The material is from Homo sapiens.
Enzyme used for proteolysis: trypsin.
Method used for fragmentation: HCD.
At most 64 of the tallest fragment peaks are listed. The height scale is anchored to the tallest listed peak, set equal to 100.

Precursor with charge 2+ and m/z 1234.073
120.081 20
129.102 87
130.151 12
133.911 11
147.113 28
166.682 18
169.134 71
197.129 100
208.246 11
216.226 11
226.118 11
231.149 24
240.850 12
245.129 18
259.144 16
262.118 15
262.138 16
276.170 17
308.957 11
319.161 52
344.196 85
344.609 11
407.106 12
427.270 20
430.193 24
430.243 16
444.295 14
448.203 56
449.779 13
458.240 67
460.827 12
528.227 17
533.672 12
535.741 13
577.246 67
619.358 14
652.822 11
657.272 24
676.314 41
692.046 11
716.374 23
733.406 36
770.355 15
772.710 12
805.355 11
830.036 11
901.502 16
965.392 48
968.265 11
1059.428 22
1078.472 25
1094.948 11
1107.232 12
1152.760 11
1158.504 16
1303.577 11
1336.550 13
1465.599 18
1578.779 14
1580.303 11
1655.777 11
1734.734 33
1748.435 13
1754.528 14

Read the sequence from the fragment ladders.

Precursor m/z = 1234.073, charge = 2+, neutral mass = 2466.131 Da.

y ions: C-terminus first, starting mass water plus a proton (19.018):
y1 147.113: +128.095 = K
y2 262.138: +115.025 = D
y3 319.161: +57.023 = G
y4 448.203: +129.042 = E
y5 577.246: +129.043 = E
y6 676.314: +99.068 = V
y7 805.355: +129.041 = a mass that would fit E
y8 965.392: +160.037 = C(+57.02)
y9 1078.472: +113.080 = L/I
y11 1336.550: +258.078 = a mass that would fit E + E
y12 1465.599: +129.049 = E
y? 1734.734: +269.135 = a gap (residues unknown)
From the final y ion to the full peptide (MH+): 732.40 = a gap (residues unknown)

b series | from N-terminus | start H+ (1.007):
b2 276.170: +275.163 = a mass that would fit F + K
b? 619.358: +343.188 = a gap (residues unknown)
b? 733.406: +114.048 = N

What the steps support is <275.163><343.188>N<269.135>E<258.078>LC(cam)<129.041>VEEGDK; they leave the rest open. Leu and Ile weigh the same, so both are written L.

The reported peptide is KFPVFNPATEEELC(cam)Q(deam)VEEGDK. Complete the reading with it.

- KF: calculated 275.163, observed 275.163
- PVF: calculated 343.190, observed 343.188
- PAT: calculated 269.138, observed 269.135
- EE: calculated 258.085, observed 258.078
- Q(deam): calculated 129.043, observed 129.041
Whole peptide: calculated 2466.126 Da, measured 2466.131.

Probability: 99%
Ions assigned: 120.081 = immonium F; 129.102 = y1-H2O; 147.113 = y1; 259.144 = b2-NH3; 262.138 = y2; 276.170 = b2; 319.161 = y3; 344.196 = int. FPV; 430.193 = y4-H2O; 448.203 = y4; 458.240 = int. PVFN; 528.227 = int. PATEE; 577.246 = y5; 619.358 = b5; 657.272 = int. PATEEE; 676.314 = y6; 716.374 = b6-NH3; 733.406 = b6; 805.355 = y7; 965.392 = y8; 1078.472 = y9; 1336.550 = y11; 1465.599 = y12; 1734.734 = y15